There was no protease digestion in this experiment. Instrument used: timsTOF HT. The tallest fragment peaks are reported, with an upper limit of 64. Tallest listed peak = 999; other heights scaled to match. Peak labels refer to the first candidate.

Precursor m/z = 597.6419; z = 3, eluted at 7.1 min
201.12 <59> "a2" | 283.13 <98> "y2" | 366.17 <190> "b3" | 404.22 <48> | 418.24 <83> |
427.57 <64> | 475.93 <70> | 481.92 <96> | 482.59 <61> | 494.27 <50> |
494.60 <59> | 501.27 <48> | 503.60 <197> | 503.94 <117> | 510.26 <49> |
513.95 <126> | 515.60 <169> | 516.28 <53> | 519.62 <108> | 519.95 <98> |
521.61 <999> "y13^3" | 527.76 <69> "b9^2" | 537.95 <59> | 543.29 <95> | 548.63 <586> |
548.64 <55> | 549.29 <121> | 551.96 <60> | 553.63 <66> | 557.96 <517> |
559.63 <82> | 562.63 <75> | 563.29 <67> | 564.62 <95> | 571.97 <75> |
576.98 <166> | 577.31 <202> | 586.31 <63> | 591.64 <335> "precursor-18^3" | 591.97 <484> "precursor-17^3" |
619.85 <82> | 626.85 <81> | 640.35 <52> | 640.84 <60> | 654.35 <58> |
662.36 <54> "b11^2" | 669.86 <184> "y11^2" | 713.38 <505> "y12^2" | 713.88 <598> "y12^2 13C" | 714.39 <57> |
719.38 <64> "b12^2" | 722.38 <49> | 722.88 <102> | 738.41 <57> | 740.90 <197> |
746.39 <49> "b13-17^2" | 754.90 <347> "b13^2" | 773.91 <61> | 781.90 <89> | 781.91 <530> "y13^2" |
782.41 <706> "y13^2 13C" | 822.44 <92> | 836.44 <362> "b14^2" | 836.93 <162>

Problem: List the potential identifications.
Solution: DIHSTRSKERLNAYT
Confidence in the match: almost certain